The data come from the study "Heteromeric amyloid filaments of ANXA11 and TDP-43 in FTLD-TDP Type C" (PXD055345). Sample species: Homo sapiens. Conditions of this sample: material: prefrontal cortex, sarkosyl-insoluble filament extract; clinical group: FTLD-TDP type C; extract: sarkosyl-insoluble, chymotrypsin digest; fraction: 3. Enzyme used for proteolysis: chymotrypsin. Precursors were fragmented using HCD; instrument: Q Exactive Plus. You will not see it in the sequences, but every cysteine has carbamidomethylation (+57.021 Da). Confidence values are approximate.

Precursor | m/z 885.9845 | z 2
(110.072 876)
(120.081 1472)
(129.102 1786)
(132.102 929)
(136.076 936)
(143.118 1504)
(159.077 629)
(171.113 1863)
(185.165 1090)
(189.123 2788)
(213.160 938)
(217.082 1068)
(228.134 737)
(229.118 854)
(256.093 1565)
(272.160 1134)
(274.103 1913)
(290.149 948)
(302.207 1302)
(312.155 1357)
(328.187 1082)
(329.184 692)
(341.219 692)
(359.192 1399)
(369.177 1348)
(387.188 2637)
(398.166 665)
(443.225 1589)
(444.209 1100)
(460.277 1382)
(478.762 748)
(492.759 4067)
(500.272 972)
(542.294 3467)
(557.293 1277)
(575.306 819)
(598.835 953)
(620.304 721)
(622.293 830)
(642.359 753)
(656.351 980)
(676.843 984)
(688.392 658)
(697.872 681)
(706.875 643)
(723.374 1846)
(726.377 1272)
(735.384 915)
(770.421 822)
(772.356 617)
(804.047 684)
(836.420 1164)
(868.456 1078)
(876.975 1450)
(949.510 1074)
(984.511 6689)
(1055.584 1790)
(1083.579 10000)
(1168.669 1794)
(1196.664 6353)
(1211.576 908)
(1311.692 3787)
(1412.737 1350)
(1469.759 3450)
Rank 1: LVRGSEQDVVIDTGLGL
Confidence: firm, 99%
Next best: nothing close
Backbone bonds with an ion: 12 of 16; Measured neutral mass: 1769.954 Da
Assigned peaks:
- 132.102: y1+
- 189.123: y2+
- 302.207: y3+
- 460.277: y5+
- 575.306: y6+
- 688.392: y7+
- 213.160: b2+
- 642.359: b6+
- 770.421: b7+
- 443.225: b8++
- 984.511: b9+
- 492.759: b9++
- 1083.579: b10+
- 542.294: b10++
- 1196.664: b11+
- 598.835: b11++
- 1311.692: b12+
- 656.351: b12++
- 1412.737: b13+
- 706.875: b13++
- 1469.759: b14+
- 735.384: b14++
- 171.113: y2-H2O+
- 341.219: y4-H2O+
- 557.293: y6-H2O+
- 697.872: b13-H2O++
- 726.377: b14-H2O++
- 185.165: a2+
- 1055.584: a10+
- 1168.669: a11+
- 876.975: p-H2O++
- 159.077: TG internal
- 217.082: SE internal
- 228.134: GLG internal
- 229.118: ID internal
- 256.093: GSE-H2O internal
- 272.160: TGL internal
- 274.103: GSE internal
- 328.187: VID internal
- 329.184: TGLG internal
- 387.188: IDTG internal